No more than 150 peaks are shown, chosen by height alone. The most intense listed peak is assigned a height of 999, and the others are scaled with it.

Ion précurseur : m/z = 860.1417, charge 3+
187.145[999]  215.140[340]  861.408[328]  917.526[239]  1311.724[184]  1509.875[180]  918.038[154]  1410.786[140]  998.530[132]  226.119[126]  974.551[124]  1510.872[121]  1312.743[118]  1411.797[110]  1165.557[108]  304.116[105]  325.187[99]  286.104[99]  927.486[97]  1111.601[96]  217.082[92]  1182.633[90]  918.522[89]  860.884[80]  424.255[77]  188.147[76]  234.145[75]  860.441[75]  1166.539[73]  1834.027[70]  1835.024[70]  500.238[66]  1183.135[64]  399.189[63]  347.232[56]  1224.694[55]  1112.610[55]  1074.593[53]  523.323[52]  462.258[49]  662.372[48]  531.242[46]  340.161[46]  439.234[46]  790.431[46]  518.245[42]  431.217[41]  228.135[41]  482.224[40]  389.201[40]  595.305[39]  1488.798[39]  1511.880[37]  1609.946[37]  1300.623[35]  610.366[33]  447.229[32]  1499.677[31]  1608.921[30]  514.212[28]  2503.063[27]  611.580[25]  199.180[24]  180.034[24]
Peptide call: TITDSINPQVVVSLLAHQSIDISK
Conf.: 99%
Mods: none
Chemical formula: C113H192N30O38
Monoisotopic mass: 2577.4014 Da
Precursor error: +0.7 ppm
Share of listed intensity explained: 73%
Cleavages seen: 18 of 23
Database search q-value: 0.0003
Protein match: Protein transport protein Sec24A (PF3D7_1361100, C0H5J6)
Residues: 671-694
Observed mass: 2577.403 Da
Labelled peaks: a2 = 187.145; b2 = 215.140; y17(2+) = 917.526; y12 = 1311.724; y14 = 1509.875; y13 = 1410.786; y9 = 998.530; int. PQ = 226.119; y18(2+) = 974.551; y14+i = 1510.872; y13+i = 1411.797; int. TDS = 304.116; int. INP = 325.187; int. TDS-H2O = 286.104; y8 = 927.486; y10 = 1111.601; int. TD = 217.082; y22(2+) = 1182.633; int. PQVV = 424.255; a2+i = 188.147; y2 = 234.145; y17 = 1834.027; y17+i = 1835.024; b5-H2O = 500.238; y22(2+)+i = 1183.135; y3 = 347.232; y11 = 1224.694; y10+i = 1112.610; y20(2+) = 1074.593; int. PQVVV = 523.323; y4 = 462.258; y6 = 662.372; int. NPQ = 340.161; y7 = 790.431; b5 = 518.245; b4 = 431.217; int. IN = 228.135; y14+2i = 1511.880; y15 = 1608.921

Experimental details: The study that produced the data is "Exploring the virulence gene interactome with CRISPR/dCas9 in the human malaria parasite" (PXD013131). Sample from Plasmodium falciparum 3D7. Digestion of the proteins employed trypsin. Instrument and fragmentation method: Q Exactive HF-X, HCD.